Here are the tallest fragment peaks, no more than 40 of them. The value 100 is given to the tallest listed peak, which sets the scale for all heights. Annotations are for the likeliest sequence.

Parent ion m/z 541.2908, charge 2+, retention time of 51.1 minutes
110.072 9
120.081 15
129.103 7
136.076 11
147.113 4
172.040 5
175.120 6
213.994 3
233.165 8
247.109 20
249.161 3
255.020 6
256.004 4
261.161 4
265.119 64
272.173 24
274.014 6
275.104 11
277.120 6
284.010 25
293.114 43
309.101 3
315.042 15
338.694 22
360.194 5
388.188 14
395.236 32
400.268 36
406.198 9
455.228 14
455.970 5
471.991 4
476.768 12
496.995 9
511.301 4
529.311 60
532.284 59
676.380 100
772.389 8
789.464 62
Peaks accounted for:
175.120,y1
272.173,y2
400.268,y3
529.311,y4
676.380,y5
338.694,y5²⁺
789.464,y6
395.236,y6²⁺
476.768,y7²⁺
293.114,b2
406.198,b3
511.301,y4-H2O
275.104,b2-H2O
388.188,b3-H2O
265.119,a2
532.284,p-H2O²⁺
233.165,int. LF-CO
261.161,int. LF
277.120,int. FE
120.081,Imm-F
136.076,Imm-Y
Peptide: EYLFEKPR (confidence 99%)
Chemical formula: C51H76N12O14; Calculated mass: 1080.5604 Da; Precursor mass error: +6.1 ppm; Explained intensity: 79%; Protein match: Succinate dehydrogenase assembly factor 2, mitochondrial (SDHAF2, Q9NX18)

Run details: The sample analysed here came from Homo sapiens. Fragmentation technique: HCD.